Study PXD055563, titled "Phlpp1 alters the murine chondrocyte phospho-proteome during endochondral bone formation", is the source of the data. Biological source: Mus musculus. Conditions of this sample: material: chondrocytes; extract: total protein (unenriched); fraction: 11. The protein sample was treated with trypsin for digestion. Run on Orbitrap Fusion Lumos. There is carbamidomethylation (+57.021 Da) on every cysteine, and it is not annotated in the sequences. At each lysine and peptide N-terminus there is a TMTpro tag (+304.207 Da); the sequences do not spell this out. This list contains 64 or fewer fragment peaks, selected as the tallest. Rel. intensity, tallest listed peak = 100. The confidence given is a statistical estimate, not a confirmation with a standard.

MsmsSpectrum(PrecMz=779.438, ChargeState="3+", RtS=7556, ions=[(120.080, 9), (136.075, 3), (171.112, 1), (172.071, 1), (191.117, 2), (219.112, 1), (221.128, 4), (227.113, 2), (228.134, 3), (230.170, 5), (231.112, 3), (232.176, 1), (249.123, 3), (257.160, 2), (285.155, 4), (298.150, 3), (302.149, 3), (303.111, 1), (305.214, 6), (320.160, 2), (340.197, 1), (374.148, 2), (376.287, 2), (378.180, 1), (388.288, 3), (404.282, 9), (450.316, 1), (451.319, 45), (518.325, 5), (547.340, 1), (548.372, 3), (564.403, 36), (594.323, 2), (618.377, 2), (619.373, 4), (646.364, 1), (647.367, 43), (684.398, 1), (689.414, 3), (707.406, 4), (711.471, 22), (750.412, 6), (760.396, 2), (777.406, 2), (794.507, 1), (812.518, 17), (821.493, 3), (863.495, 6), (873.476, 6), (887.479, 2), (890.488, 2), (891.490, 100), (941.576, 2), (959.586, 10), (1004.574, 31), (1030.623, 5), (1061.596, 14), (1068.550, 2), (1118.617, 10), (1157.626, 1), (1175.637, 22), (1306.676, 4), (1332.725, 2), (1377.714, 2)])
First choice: VNEMIIGGGMAFTFLK
Assignment confidence: 99%
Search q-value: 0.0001; Source protein: Phosphoglycerate kinase 1 (Pgk1, P09411); Measured neutral mass: 2335.292 Da
Fragment assignments: 451.319 y1 | 564.403 y2 | 711.471 y3 | 812.518 y4 | 959.586 y5 | 1030.623 y6 | 1332.725 y10 | 404.282 b1 | 518.325 b2 | 647.367 b3 | 891.490 b5 | 1004.574 b6 | 1061.596 b7 | 1118.617 b8 | 1175.637 b9 | 1306.676 b10 | 1377.714 b11 | 794.507 y4-H2O | 941.576 y5-H2O | 760.396 b4-H2O | 873.476 b5-H2O | 1157.626 b9-H2O | 376.287 a1 | 619.373 a3 | 863.495 a5 | 171.112 int IG | 172.071 int GGG | 191.117 int AF-CO | 219.112 int AF | 221.128 int FT-CO | 228.134 int IGG | 231.112 int FT-H2O | 249.123 int FT | 285.155 int IGGG | 302.149 int AFT-H2O | 303.111 int GGGM | 320.160 int AFT | 120.080 immonium F | 305.214 intact tag